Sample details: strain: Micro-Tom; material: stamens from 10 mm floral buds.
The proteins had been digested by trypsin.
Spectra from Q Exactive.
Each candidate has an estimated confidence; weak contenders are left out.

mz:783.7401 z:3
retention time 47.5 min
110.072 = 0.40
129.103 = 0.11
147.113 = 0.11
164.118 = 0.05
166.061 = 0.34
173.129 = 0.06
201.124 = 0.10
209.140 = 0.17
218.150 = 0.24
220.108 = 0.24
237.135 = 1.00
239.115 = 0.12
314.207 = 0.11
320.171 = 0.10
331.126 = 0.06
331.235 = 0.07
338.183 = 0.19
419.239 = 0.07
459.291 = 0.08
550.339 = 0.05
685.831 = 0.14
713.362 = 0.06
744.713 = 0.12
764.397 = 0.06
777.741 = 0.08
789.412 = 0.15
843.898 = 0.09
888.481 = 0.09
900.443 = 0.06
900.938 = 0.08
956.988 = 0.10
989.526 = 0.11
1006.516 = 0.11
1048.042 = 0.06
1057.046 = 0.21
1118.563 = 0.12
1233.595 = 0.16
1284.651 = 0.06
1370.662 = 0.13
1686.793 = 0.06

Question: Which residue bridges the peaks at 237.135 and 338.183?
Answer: The spacing of 101.048 matches threonine (T), whose residue mass is 101.048.

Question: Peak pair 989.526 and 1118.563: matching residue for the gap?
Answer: Gap 129.037: glutamate (E), residue mass 129.043.

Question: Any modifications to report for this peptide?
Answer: No.

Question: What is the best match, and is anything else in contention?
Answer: VHTVLISTQHDETVTNDQIAK - 99%

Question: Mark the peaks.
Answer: imm. H at 110.07, y1-H2O at 129.10, y1 at 147.11, y2-NH3 at 201.12, a2 at 209.14, y2 at 218.15, b2 at 237.14, HT internal at 239.12, y3-NH3 at 314.21, b3-H2O at 320.17, TND internal at 331.13, y3 at 331.24, b3 at 338.18, b4-H2O at 419.24, y4 at 459.29, b5 at 550.34, y12²⁺ at 685.83, parent-H2O³⁺ at 777.74, y7 at 789.41, y15²⁺ at 843.90, y8 at 888.48, y16²⁺ at 900.44, y16²⁺+i at 900.94, y17²⁺ at 956.99, y9 at 989.53, y18²⁺ at 1006.52, y19-H2O²⁺ at 1048.04, y19²⁺ at 1057.05, y10 at 1118.56, y11 at 1233.60, y12 at 1370.66, y15 at 1686.79

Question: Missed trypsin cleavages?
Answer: Count: 0.

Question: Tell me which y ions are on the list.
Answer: y1, y2, y3, y4, y7, y8, y9, y10, y11, y12, y15, y16, y17, y18 and y19.